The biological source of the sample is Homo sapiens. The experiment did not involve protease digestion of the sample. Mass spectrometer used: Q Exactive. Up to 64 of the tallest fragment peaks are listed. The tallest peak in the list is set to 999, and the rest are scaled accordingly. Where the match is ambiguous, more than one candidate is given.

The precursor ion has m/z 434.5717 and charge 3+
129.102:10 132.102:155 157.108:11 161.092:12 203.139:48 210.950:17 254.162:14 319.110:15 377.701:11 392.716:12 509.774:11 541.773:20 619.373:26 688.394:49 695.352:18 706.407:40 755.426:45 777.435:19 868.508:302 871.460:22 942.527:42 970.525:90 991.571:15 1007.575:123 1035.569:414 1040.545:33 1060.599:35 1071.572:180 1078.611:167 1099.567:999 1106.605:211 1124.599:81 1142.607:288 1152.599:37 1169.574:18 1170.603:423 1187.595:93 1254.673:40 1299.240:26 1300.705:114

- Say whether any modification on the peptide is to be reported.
  Yes, this peptide has oxidation on M4.

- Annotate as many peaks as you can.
  132.102  y1
203.139  y2
254.162  b2
392.716  b6²⁺
871.460  b7
970.525  b8
1099.567  b9
1170.603  b10
1035.569  b9-CH4SO
541.773  b9-NH3²⁺
1106.605  b10-CH4SO
1152.599  b10-H2O
942.527  a8
1071.572  a9
1142.607  a10

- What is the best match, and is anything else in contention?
  * RPQM(ox)VRSVEAL [99%]

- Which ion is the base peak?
  It is b9 at m/z 1099.567: the first 9 residues (RPQMVRSVE), charge 1+.